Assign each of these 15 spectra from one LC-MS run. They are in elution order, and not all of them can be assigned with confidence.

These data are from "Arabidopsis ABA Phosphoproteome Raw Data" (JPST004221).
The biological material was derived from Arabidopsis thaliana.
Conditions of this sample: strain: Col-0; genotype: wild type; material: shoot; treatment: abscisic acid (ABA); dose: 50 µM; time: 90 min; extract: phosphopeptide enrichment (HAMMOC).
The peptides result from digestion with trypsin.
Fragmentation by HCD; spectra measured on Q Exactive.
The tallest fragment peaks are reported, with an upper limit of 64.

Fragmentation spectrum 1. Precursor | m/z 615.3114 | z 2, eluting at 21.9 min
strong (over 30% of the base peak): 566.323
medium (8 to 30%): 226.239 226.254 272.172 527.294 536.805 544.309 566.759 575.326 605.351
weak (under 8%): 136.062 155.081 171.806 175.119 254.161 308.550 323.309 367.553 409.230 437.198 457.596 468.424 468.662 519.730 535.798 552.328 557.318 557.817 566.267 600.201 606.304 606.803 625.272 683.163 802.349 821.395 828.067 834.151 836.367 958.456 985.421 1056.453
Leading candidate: SLRTS[Phospho]PVHPR
Conf.: high
Also possible: S[Phospho]LRTSPVHPR (very low)
Bond coverage: 5 of 9
Residues the ladder does not order: S1-R3, T4-S5, P6-V7
Peak assignments under the best match: 175.119 -> y(1), 254.161 -> y(2)-H2O, 272.172 -> y(2), 409.230 -> y(3), 437.198 -> y(7)²⁺, 527.294 -> b(5)-H3PO4, 566.323 -> precursor-H3PO4²⁺, 605.351 -> y(5), 606.304 -> precursor-H2O²⁺, 606.803 -> precursor-NH3²⁺, 625.272 -> b(5), 821.395 -> b(7), 958.456 -> b(8)

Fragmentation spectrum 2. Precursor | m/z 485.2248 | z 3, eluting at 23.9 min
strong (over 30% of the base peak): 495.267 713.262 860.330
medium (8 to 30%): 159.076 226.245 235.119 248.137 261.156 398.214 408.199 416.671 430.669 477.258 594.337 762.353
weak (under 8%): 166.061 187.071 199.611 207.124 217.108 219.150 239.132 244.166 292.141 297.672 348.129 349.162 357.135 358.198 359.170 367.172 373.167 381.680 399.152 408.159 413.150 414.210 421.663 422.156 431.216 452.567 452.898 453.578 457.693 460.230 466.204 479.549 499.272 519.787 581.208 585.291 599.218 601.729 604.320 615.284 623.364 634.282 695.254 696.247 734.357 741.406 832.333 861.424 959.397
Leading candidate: SRS[Phospho]TSNFVPHGGK
Conf.: low
Also possible: S[Phospho]RSTSNFVPHGGK (very low); SRST[Phospho]SNFVPHGGK (very low)
Peak assignments under the best match: 199.611 -> y(4)²⁺, 207.124 -> internal PH-CO, 235.119 -> internal PH, 248.137 -> y(5)²⁺, 261.156 -> y(3), 292.141 -> internal PHG, 297.672 -> y(6)²⁺, 348.129 -> b(6)-H2O²⁺, 349.162 -> internal PHGG, 357.135 -> b(6)²⁺, 381.680 -> b(7)-H3PO4²⁺, 398.214 -> y(4), 414.210 -> b(4)-H3PO4, 421.663 -> b(7)-H2O²⁺, 422.156 -> b(7)-NH3²⁺, 430.669 -> b(7)²⁺, 431.216 -> b(8)-H3PO4²⁺, 452.567 -> precursor-H3PO4³⁺, 452.898 -> precursor-H3PO4³⁺ isotope, 479.549 -> precursor-NH3³⁺, 495.267 -> y(5), 581.208 -> b(5)-H2O, 594.337 -> y(6), 599.218 -> b(5), 615.284 -> b(6)-H3PO4, 695.254 -> b(6)-H2O, 713.262 -> b(6), 741.406 -> y(7), 762.353 -> b(7)-H3PO4, 832.333 -> a(7), 860.330 -> b(7), 861.424 -> b(8)-H3PO4, 959.397 -> b(8)

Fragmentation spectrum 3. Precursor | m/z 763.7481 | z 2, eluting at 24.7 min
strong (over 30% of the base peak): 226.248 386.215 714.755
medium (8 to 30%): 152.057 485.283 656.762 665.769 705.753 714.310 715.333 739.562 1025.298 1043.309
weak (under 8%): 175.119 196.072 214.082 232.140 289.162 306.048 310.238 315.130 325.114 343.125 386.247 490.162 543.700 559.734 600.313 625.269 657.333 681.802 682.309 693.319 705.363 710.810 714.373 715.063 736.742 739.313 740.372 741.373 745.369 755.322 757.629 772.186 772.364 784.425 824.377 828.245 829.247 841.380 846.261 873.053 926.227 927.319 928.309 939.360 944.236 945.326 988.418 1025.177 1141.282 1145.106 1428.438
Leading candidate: S[Phospho]SGEM[Oxidation]S[Phospho]DGDVPGGR
Conf.: moderate
Also possible: SS[Phospho]GEM[Oxidation]S[Phospho]DGDVPGGR (very low)
Peak assignments under the best match: 175.119 -> y(1), 214.082 -> b(3)-H3PO4, 232.140 -> y(2), 289.162 -> y(3), 343.125 -> b(4)-H3PO4, 386.215 -> y(4), 485.283 -> y(5), 490.162 -> b(5)-H3PO4, 543.700 -> y(10)²⁺, 600.313 -> y(6), 657.333 -> y(7), 714.755 -> precursor-H3PO4²⁺, 772.186 -> b(7)-H3PO4, 772.364 -> y(8), 841.380 -> y(9)-H3PO4, 939.360 -> y(9), 944.236 -> b(9)-H3PO4, 988.418 -> y(10)-H3PO4, 1043.309 -> b(10)-H3PO4, 1141.282 -> b(10)

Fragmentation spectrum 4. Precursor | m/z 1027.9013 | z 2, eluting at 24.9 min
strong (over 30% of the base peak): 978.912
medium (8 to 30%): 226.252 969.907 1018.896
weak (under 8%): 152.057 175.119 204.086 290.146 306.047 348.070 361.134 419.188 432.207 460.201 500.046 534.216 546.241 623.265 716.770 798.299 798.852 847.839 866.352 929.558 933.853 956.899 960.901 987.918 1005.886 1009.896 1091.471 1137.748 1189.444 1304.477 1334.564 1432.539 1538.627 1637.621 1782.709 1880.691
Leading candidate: TSGDVYGADTGSSRS[Phospho]DEDR
Conf.: very low
Also possible: TSGDVYGADTGSS[Phospho]RSDEDR (very low); TSGDVYGADTGS[Phospho]SRSDEDR (very low); TSGDVYGADT[Phospho]GSSRSDEDR (very low)
Peak assignments under the best match: 175.119 -> y(1), 290.146 -> y(2), 361.134 -> b(4), 419.188 -> y(3), 432.207 -> a(5), 460.201 -> b(5), 534.216 -> y(4), 546.241 -> y(10)-H3PO4²⁺, 623.265 -> b(6), 716.770 -> y(13)²⁺, 798.299 -> y(14)²⁺, 798.852 -> y(15)-H3PO4²⁺, 847.839 -> y(15)²⁺, 866.352 -> b(9), 933.853 -> y(17)²⁺, 978.912 -> precursor-H3PO4²⁺, 1018.896 -> precursor-H2O²⁺, 1091.471 -> y(10)-H3PO4, 1189.444 -> y(10), 1304.477 -> y(11), 1334.564 -> y(13)-H3PO4, 1432.539 -> y(13), 1538.627 -> b(16)-H3PO4, 1782.709 -> b(18)-H3PO4, 1880.691 -> b(18)

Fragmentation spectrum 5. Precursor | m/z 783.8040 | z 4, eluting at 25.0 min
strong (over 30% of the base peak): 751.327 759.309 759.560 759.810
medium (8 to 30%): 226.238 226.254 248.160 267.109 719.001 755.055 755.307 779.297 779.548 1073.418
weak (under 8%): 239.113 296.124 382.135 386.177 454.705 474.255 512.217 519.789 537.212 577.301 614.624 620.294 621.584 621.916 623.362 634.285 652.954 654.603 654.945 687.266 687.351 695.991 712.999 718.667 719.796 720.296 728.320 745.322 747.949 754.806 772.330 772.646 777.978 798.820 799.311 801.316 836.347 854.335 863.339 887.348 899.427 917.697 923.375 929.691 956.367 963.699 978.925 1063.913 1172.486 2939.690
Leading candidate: HEDFKDDADVHESQS[Phospho]SSDDHHC[Carbamidomethyl]PETK
Conf.: low
Also possible: HEDFKDDADVHESQSS[Phospho]SDDHHC[Carbamidomethyl]PETK (very low); HEDFKDDADVHESQSSS[Phospho]DDHHC[Carbamidomethyl]PETK (very low); HEDFKDDADVHES[Phospho]QSSSDDHHC[Carbamidomethyl]PETK (very low)
Peak assignments under the best match: 239.113 -> a(2), 248.160 -> y(2), 267.109 -> b(2), 382.135 -> b(3), 386.177 -> y(6)²⁺, 454.705 -> y(7)²⁺, 474.255 -> y(4), 512.217 -> y(8)²⁺, 537.212 -> b(9)²⁺, 634.285 -> y(5), 687.266 -> y(17)³⁺, 719.796 -> b(12)²⁺, 720.296 -> b(12)²⁺ isotope, 754.806 -> b(13)-NH3²⁺, 755.307 -> b(6)-NH3, 759.309 -> precursor-H3PO4⁴⁺, 759.560 -> precursor-H3PO4⁴⁺ isotope, 759.810 -> precursor-H3PO4⁴⁺ 2nd isotope, 772.330 -> b(6), 779.297 -> precursor-H2O⁴⁺, 779.548 -> precursor-NH3⁴⁺, 798.820 -> y(14)-H3PO4²⁺, 863.339 -> y(15)-H3PO4²⁺, 887.348 -> b(7), 917.697 -> y(23)³⁺, 1063.913 -> b(19)-H3PO4²⁺, 1073.418 -> b(9), 1172.486 -> b(10)

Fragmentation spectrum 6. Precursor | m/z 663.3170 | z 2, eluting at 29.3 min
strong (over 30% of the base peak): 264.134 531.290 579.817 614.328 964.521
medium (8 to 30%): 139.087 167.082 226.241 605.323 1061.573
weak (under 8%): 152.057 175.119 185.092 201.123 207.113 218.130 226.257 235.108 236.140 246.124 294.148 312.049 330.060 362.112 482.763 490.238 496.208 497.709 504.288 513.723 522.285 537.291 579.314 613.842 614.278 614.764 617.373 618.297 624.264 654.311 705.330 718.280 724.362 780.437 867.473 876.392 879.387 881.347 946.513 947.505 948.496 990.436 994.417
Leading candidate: S[Phospho]PPPSYLSNKR
Conf.: very high
Bond coverage: 8 of 10
Residues the ladder does not order: S8-K10
Peak assignments: 167.082 -> b(2)-H3PO4, 175.119 -> y(1), 185.092 -> internal PS, 201.123 -> internal LS, 264.134 -> b(3)-H3PO4, 362.112 -> b(3), 482.763 -> y(8)²⁺, 504.288 -> y(4), 522.285 -> y(9)-H2O²⁺, 531.290 -> y(9)²⁺, 579.817 -> y(10)²⁺, 614.328 -> precursor-H3PO4²⁺, 617.373 -> y(5), 654.311 -> precursor-H2O²⁺, 724.362 -> b(7)-H3PO4, 780.437 -> y(6), 867.473 -> y(7), 946.513 -> y(8)-H2O, 964.521 -> y(8), 1061.573 -> y(9)

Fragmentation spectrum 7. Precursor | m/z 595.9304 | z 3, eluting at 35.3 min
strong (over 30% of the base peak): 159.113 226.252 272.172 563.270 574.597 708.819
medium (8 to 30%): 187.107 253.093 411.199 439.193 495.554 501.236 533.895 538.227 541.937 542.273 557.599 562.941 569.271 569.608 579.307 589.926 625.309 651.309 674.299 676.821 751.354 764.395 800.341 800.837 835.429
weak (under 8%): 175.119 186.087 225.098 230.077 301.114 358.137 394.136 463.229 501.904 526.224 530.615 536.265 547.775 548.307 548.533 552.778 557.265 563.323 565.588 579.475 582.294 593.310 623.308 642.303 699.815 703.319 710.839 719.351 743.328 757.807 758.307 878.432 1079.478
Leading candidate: SVDHSLFSGGGRM[Oxidation]S[Phospho]PR
Conf.: high
Bond coverage: 6 of 15
Residues the ladder does not order: S1-V2, L6-S14
Peak assignments: 159.113 -> a(2), 175.119 -> y(1), 187.107 -> b(2), 225.098 -> internal HS, 253.093 -> internal DH, 272.172 -> y(2), 411.199 -> a(4), 439.193 -> b(4), 495.554 -> y(13)³⁺, 526.224 -> b(5), 533.895 -> y(14)³⁺, 563.270 -> precursor-H3PO4³⁺, 574.597 -> precursor-CH4SO³⁺, 589.926 -> precursor-H2O³⁺, 625.309 -> y(12)-H3PO4²⁺, 708.819 -> b(14)-H3PO4²⁺, 751.354 -> y(14)-H3PO4²⁺, 757.807 -> b(14)²⁺, 758.307 -> b(14)²⁺ isotope, 800.341 -> y(14)²⁺, 800.837 -> y(14)²⁺ isotope

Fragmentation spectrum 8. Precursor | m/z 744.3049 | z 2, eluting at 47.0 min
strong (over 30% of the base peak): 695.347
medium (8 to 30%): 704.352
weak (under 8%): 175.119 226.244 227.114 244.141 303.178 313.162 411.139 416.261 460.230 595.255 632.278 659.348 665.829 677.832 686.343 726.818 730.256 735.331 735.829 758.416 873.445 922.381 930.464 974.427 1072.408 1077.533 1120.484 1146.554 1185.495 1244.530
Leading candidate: LSS[Phospho]PTGEAEEMEK
Conf.: high
Bond coverage: 2 of 12
Residues the ladder does not order: L1-S3, P4-T5, G6-K13
Peak assignments: 595.255 -> y(11)-H3PO4²⁺, 922.381 -> y(8), 1120.484 -> y(10)

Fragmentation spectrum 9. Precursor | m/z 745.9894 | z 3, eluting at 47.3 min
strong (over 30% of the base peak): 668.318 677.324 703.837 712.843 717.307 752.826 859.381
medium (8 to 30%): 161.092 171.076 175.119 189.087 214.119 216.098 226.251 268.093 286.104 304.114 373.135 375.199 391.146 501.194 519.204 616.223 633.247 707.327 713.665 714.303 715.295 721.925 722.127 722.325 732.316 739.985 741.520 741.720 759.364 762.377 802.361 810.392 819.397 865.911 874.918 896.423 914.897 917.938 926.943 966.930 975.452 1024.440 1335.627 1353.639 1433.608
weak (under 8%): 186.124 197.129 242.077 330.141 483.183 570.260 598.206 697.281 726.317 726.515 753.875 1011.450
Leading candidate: STDSQNVAPVQDHSLS[Phospho]DAER
Conf.: low
Also possible: STDSQNVAPVQDHS[Phospho]LSDAER (low)
Peak assignments under the best match: 161.092 -> a(2), 171.076 -> b(2)-H2O, 175.119 -> y(1), 186.124 -> internal NV-CO, 189.087 -> b(2), 197.129 -> internal PV, 214.119 -> internal NV, 216.098 -> internal SQ, 286.104 -> b(3)-H2O, 304.114 -> b(3), 330.141 -> internal SQN, 373.135 -> b(4)-H2O, 375.199 -> y(3), 391.146 -> b(4), 501.194 -> b(5)-H2O, 519.204 -> b(5), 570.260 -> y(10)-H3PO4²⁺, 616.223 -> b(6)-NH3, 633.247 -> b(6), 668.318 -> y(12)-H3PO4²⁺, 703.837 -> y(13)-H3PO4²⁺, 714.303 -> b(7)-H2O, 715.295 -> b(7)-NH3, 717.307 -> y(12)²⁺, 732.316 -> b(7), 739.985 -> precursor-H2O³⁺, 752.826 -> y(13)²⁺, 759.364 -> y(7)-H3PO4, 802.361 -> y(14)²⁺, 810.392 -> y(15)-H3PO4²⁺, 859.381 -> y(15)²⁺, 896.423 -> y(8)-H3PO4, 914.897 -> y(16)-NH3²⁺, 917.938 -> y(17)-H3PO4²⁺, 966.930 -> y(17)²⁺, 975.452 -> y(18)-H3PO4²⁺, 1011.450 -> y(9)-H3PO4, 1024.440 -> y(18)²⁺, 1335.627 -> y(12)-H3PO4, 1433.608 -> y(12)

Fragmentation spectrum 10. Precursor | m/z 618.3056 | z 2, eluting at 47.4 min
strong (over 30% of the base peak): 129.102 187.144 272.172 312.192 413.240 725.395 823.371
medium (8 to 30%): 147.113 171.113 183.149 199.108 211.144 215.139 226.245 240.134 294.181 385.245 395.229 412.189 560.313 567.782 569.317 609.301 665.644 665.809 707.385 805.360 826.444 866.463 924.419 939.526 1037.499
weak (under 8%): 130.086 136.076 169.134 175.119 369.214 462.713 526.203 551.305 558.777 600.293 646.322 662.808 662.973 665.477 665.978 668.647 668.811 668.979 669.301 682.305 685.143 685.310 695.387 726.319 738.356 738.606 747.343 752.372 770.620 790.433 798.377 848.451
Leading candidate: TPLTPTVSS[Phospho]PR
Conf.: high
Also possible: TPLTPTVS[Phospho]SPR (very low)
Bond coverage: 8 of 10
Residues the ladder does not order: T6-V7, S8-S9
Peak assignments under the best match: 171.113 -> a(2), 175.119 -> y(1), 183.149 -> internal PL-CO, 187.144 -> internal LT-CO, 199.108 -> b(2), 211.144 -> internal PL, 215.139 -> internal LT, 272.172 -> y(2), 294.181 -> b(3)-H2O, 312.192 -> b(3), 385.245 -> a(4), 395.229 -> b(4)-H2O, 412.189 -> y(7)²⁺, 413.240 -> b(4), 462.713 -> y(8)²⁺, 526.203 -> y(4), 558.777 -> y(10)-H2O²⁺, 567.782 -> y(10)²⁺, 569.317 -> precursor-H3PO4²⁺, 609.301 -> precursor-H2O²⁺, 725.395 -> y(7)-H3PO4, 726.319 -> y(6), 805.360 -> y(7)-H2O, 823.371 -> y(7), 826.444 -> y(8)-H3PO4, 866.463 -> b(9)-H3PO4, 924.419 -> y(8), 939.526 -> y(9)-H3PO4, 1037.499 -> y(9)

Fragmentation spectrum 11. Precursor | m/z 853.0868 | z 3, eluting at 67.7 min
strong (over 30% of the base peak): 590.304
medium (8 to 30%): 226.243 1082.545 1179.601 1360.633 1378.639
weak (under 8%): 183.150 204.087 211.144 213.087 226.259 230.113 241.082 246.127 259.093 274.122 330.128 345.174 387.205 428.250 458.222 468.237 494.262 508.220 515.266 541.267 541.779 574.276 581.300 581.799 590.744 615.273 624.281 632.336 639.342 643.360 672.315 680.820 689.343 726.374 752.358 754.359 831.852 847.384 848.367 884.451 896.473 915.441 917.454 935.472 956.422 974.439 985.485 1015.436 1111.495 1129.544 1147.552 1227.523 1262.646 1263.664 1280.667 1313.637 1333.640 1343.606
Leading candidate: C[Carbamidomethyl]LLQKPSS[Phospho]PSSLPPTSASPNPPSK
Conf.: moderate
Also possible: C[Carbamidomethyl]LLQKPS[Phospho]SPSSLPPTSASPNPPSK (very low); C[Carbamidomethyl]LLQKPSSPS[Phospho]SLPPTSASPNPPSK (very low)
Peak assignments under the best match: 183.150 -> internal LP-CO, 211.144 -> internal LP, 246.127 -> a(2), 274.122 -> b(2), 387.205 -> b(3), 428.250 -> y(4), 515.266 -> b(4), 541.779 -> y(11)²⁺, 581.300 -> y(12)-H2O²⁺, 581.799 -> y(12)-NH3²⁺, 590.304 -> y(12)²⁺, 624.281 -> b(11)-H2O²⁺, 639.342 -> y(6), 643.360 -> b(5), 680.820 -> b(12)-H2O²⁺, 726.374 -> y(7), 884.451 -> y(9), 896.473 -> b(8)-H3PO4, 985.485 -> y(10), 1082.545 -> y(11), 1179.601 -> y(12), 1280.667 -> b(12)-H3PO4, 1360.633 -> b(12)-H2O, 1378.639 -> b(12)

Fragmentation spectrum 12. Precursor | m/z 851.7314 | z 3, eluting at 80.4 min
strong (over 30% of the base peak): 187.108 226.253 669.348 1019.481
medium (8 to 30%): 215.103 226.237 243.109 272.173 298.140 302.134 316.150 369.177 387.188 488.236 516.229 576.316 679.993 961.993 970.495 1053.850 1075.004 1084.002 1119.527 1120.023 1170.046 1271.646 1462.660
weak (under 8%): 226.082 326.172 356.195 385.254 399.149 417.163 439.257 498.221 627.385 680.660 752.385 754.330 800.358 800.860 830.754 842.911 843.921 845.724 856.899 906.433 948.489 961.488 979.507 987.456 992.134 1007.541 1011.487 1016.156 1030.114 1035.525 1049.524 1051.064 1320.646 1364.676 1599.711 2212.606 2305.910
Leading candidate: DVTAEPEVIHPQAQSTT[Phospho]PNWPR
Conf.: moderate
Also possible: DVTAEPEVIHPQAQS[Phospho]TTPNWPR (very low); DVTAEPEVIHPQAQST[Phospho]TPNWPR (very low)
Peak assignments under the best match: 187.108 -> a(2), 215.103 -> b(2), 272.173 -> y(2), 298.140 -> b(3)-H2O, 302.134 -> internal TAE, 316.150 -> b(3), 326.172 -> internal PEV, 369.177 -> b(4)-H2O, 387.188 -> b(4), 439.257 -> internal PEVI, 488.236 -> a(5), 498.221 -> b(5)-H2O, 516.229 -> b(5), 576.316 -> internal PEVIH, 669.348 -> y(5), 752.385 -> y(6)-H3PO4, 800.358 -> y(13)²⁺, 800.860 -> y(13)²⁺ isotope, 845.724 -> precursor-H2O³⁺, 856.899 -> y(14)²⁺, 906.433 -> y(15)²⁺, 970.495 -> y(17)-H3PO4²⁺, 1019.481 -> y(17)²⁺, 1075.004 -> y(18)-H2O²⁺, 1084.002 -> y(18)²⁺, 1119.527 -> y(19)²⁺, 1120.023 -> y(19)²⁺ isotope, 1170.046 -> y(20)²⁺, 1364.676 -> y(12)-H3PO4, 1462.660 -> y(12), 1599.711 -> y(13)

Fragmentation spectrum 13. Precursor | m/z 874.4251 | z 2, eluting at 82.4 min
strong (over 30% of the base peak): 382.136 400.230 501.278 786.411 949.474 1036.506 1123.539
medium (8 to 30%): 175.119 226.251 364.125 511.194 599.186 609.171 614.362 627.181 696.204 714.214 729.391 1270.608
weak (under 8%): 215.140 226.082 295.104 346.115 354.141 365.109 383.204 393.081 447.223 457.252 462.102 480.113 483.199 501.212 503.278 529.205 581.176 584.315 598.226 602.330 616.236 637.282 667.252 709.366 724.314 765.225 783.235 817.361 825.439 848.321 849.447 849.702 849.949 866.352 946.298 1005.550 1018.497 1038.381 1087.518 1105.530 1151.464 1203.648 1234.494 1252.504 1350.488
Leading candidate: T[Phospho]LSYPTPPLNPQSPR
Conf.: low
Also possible: TLS[Phospho]YPTPPLNPQSPR (very low)
Peak assignments under the best match: 175.119 -> y(1), 295.104 -> b(2), 354.141 -> a(3), 364.125 -> b(3)-H2O, 382.136 -> b(3), 447.223 -> b(4)-H3PO4, 503.278 -> y(9)²⁺, 584.315 -> y(5), 602.330 -> y(11)²⁺, 825.439 -> precursor-H3PO4²⁺, 1005.550 -> y(9), 1203.648 -> y(11)

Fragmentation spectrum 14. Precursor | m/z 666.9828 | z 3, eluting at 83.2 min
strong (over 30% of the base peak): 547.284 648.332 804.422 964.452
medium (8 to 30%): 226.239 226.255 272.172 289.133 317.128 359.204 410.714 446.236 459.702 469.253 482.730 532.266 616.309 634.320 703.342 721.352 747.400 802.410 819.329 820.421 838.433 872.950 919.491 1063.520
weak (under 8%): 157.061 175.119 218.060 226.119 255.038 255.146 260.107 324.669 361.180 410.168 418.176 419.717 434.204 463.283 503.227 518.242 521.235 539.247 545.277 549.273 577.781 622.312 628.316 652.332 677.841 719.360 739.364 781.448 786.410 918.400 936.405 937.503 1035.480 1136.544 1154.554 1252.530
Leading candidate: SS[Phospho]PPTSLSVVC[Carbamidomethyl]GVTTSSPR
Conf.: moderate
Also possible: S[Phospho]SPPTSLSVVC[Carbamidomethyl]GVTTSSPR (very low)
Organism: Arabidopsis thaliana
Peak assignments under the best match: 157.061 -> b(2)-H3PO4, 175.119 -> y(1), 218.060 -> internal C[Carbamidomethyl]G, 255.038 -> b(2), 255.146 -> y(2)-NH3, 260.107 -> internal VC[Carbamidomethyl], 272.172 -> y(2), 317.128 -> internal VC[Carbamidomethyl]G, 324.669 -> y(6)²⁺, 359.204 -> y(3), 418.176 -> internal C[Carbamidomethyl]GVT, 446.236 -> y(4), 482.730 -> y(9)²⁺, 532.266 -> y(10)²⁺, 539.247 -> b(6)-H3PO4, 547.284 -> y(5), 616.309 -> y(12)-H2O²⁺, 634.320 -> precursor-H3PO4³⁺, 648.332 -> y(6), 652.332 -> b(7)-H3PO4, 739.364 -> b(8)-H3PO4, 747.400 -> y(7), 786.410 -> y(8)-H2O, 804.422 -> y(8), 819.329 -> b(8)-H2O, 838.433 -> b(9)-H3PO4, 872.950 -> y(17)²⁺, 918.400 -> b(9)-H2O, 936.405 -> b(9), 937.503 -> b(10)-H3PO4, 964.452 -> y(9), 1035.480 -> b(10), 1063.520 -> y(10), 1154.554 -> b(12)-H3PO4, 1252.530 -> b(12)

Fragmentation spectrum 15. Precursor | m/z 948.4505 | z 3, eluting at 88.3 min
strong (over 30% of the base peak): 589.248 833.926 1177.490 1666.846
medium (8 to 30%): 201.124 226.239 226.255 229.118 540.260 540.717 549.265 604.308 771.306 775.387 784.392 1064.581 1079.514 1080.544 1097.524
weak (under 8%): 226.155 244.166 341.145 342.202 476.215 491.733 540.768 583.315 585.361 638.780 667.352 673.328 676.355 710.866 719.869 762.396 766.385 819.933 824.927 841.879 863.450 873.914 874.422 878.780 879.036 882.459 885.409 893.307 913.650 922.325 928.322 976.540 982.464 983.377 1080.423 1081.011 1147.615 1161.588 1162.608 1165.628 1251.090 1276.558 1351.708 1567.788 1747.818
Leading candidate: KPHTSTADLLTWSEVPPPDS[Phospho]PSSASR
Conf.: moderate
Peak assignments: 201.124 -> internal DL-CO, 226.155 -> b(2), 229.118 -> internal DL, 342.202 -> internal DLL, 491.733 -> y(10)-H3PO4²⁺, 540.260 -> y(11)-H3PO4²⁺, 540.717 -> y(10)²⁺, 583.315 -> b(11)²⁺, 589.248 -> y(11)²⁺, 604.308 -> y(6), 638.780 -> y(12)²⁺, 667.352 -> b(12)-H2O²⁺, 673.328 -> y(7)-H3PO4, 676.355 -> b(12)²⁺, 710.866 -> b(13)-H2O²⁺, 719.869 -> b(13)²⁺, 771.306 -> y(7), 775.387 -> b(14)-H2O²⁺, 784.392 -> b(14)²⁺, 824.927 -> b(15)-H2O²⁺, 833.926 -> b(15)²⁺, 882.459 -> b(16)²⁺, 885.409 -> y(9)-H3PO4, 982.464 -> y(10)-H3PO4, 983.377 -> y(9), 1064.581 -> b(10), 1079.514 -> y(11)-H3PO4, 1080.423 -> y(10), 1147.615 -> b(11)-H2O, 1165.628 -> b(11), 1177.490 -> y(11), 1276.558 -> y(12), 1351.708 -> b(12), 1567.788 -> b(14), 1666.846 -> b(15)